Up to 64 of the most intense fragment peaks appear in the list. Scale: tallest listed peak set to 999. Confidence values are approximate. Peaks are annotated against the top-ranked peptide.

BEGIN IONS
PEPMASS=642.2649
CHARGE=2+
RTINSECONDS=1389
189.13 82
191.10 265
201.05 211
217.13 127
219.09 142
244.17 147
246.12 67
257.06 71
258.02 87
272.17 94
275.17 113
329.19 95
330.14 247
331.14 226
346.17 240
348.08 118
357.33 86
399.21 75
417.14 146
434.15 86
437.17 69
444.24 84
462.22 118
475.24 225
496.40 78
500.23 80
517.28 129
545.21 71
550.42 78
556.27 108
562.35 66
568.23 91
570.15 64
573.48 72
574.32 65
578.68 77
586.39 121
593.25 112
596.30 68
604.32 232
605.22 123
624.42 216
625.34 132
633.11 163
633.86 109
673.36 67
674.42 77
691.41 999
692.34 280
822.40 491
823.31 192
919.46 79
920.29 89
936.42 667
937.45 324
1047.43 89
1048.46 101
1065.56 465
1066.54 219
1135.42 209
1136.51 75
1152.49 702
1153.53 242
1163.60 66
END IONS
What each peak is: y6 at 691.41; y10 at 1152.49; y8 at 936.42; y7 at 822.40; y9 at 1065.56; y8 13C at 937.45; y6 13C at 692.34; a2 at 191.10; b3-18 at 330.14; y10 13C at 1153.53; y3 at 346.17; y5 at 604.32; y4 at 475.24; y9 13C at 1066.54; b2-18 at 201.05; y10-17 at 1135.42; y7 13C at 823.31; b2 at 219.09; y5 13C at 605.22; b4 at 462.22; b3 at 348.08; y2 at 275.17; b5 at 593.25; y9-17 at 1048.46; y3-17 at 329.19; b8-18 at 920.29; y9-18 at 1047.43; a4 at 434.15; b4-18 at 444.24; y8-17 at 919.46; y6-17 at 674.42; y10-17 13C at 1136.51; y6-18 at 673.36
Hits:
1) MSENMSEEAQK (0.99)
PTMs: none
Intensity explained: 71%
Cleavages seen: 9 of 10
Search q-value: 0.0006

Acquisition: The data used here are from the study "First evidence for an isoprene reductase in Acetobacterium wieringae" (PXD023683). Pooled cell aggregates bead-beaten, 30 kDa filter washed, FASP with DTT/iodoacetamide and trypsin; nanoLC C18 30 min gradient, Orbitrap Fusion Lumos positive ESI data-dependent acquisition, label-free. The sample: organism: enrichment culture (Acetobacterium wieringae and Comamonas sp.); material: cells; medium: H2/bicarbonate minimal medium; treatment: isoprene; time: 10 days. Proteins were digested with trypsin. Fragmentation was carried out by HCD, with Orbitrap Fusion Lumos as the instrument. Expect fragment mass errors of up to 0.5 m/z.